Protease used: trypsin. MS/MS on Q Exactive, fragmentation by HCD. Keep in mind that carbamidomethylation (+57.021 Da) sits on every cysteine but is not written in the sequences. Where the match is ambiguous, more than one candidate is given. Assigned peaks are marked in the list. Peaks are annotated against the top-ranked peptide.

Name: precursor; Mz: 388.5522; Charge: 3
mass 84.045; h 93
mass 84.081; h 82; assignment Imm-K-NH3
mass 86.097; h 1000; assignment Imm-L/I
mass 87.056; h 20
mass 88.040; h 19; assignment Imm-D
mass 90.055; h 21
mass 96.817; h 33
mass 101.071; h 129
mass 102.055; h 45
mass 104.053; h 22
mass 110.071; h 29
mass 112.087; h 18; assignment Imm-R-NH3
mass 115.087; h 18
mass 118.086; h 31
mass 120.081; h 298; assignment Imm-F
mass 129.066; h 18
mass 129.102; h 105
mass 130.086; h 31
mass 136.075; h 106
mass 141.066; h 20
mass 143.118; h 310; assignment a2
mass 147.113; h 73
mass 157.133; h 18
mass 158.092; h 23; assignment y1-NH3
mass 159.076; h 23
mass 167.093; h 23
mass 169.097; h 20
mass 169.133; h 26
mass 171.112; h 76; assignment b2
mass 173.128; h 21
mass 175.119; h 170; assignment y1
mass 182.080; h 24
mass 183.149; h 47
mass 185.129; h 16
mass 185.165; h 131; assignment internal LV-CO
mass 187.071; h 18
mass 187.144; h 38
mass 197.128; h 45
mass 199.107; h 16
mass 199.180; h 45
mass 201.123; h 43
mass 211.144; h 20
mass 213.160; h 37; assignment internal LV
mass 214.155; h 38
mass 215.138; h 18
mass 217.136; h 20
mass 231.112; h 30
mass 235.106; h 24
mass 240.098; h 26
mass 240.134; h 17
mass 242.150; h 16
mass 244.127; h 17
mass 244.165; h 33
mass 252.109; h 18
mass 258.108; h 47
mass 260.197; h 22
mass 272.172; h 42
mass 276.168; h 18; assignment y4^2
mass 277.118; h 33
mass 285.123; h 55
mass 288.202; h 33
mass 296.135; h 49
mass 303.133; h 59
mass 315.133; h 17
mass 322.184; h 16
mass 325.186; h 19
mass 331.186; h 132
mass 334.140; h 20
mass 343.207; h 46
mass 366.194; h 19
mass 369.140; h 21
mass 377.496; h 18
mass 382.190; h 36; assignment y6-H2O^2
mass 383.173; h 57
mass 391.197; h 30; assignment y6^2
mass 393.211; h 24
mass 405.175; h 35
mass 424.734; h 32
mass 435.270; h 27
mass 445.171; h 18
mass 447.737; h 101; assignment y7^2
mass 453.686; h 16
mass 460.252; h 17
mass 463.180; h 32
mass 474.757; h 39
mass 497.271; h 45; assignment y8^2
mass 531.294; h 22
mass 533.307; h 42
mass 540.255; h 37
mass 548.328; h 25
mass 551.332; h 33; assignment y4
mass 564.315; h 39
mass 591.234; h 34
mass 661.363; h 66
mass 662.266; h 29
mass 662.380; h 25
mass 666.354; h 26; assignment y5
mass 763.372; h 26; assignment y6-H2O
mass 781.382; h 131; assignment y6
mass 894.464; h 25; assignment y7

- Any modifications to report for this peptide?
  Yep: formylation on S5.

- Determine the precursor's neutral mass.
  The expression (m/z − 1.00728) × 3 evaluates to 1162.635 Da.

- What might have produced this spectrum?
  GLVLS[+27.9949]DTFKR
Match confidence: 90%
Close rivals: none close